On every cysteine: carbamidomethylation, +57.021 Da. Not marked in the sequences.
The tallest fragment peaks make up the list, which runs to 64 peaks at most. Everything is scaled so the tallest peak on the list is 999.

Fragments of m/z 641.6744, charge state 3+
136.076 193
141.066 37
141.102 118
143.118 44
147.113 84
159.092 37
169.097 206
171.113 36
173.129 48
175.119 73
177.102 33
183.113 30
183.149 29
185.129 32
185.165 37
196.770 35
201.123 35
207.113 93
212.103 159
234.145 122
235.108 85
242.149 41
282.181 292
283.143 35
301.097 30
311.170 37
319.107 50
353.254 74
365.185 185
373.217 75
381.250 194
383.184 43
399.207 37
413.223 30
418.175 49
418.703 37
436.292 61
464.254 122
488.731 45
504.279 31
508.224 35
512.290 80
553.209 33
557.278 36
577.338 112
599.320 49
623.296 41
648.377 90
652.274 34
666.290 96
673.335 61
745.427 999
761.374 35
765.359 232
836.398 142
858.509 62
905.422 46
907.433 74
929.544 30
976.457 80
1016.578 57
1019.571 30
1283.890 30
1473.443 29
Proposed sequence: YAICSAVAASAIPALVMSK (prob. 0.99)
Mods: only the fixed ones | Chemical formula: C85H143N21O25S2 | Theoretical neutral mass: 1922.0005 Da | Intensity explained: 76% | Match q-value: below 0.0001 | Protein: Ribosomal protein L4 (rpl4, A0A8C4DWV1) | Protein positions: 112-130 | Species: Dicentrarchus labrax | Observed mass: 1922.001 Da | Order taken from the database: Y1-A2, I3-C4, S5-A6
Assigned peaks: 147.113 (y1), 234.145 (y2), 365.185 (y3), 464.254 (y4), 577.338 (y5), 648.377 (y6), 745.427 (y7), 373.217 (y7 2+), 858.509 (y8), 929.544 (y9), 1016.578 (y10), 235.108 (b2), 508.224 (b4), 666.290 (b6), 765.359 (b7), 836.398 (b8), 907.433 (b9), 976.457 (b10-H2O), 207.113 (a2), 141.102 (int. PA-CO), 143.118 (int. AV-CO), 169.097 (int. PA), 171.113 (int. AV), 185.129 (int. AI), 242.149 (int. AVA), 282.181 (int. AIP), 301.097 (int. CSA-H2O), 319.107 (int. CSA), 381.250 (int. PALV), 418.175 (int. CSAV), 512.290 (int. PALVM), 599.320 (int. PALVMS), 136.076 (immonium Y)

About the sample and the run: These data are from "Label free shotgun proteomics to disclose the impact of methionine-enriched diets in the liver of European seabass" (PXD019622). Source species: Dicentrarchus labrax. Sample conditions: material: liver; time: 85 days of feeding. Digestion: trypsin. Run on Q Exactive.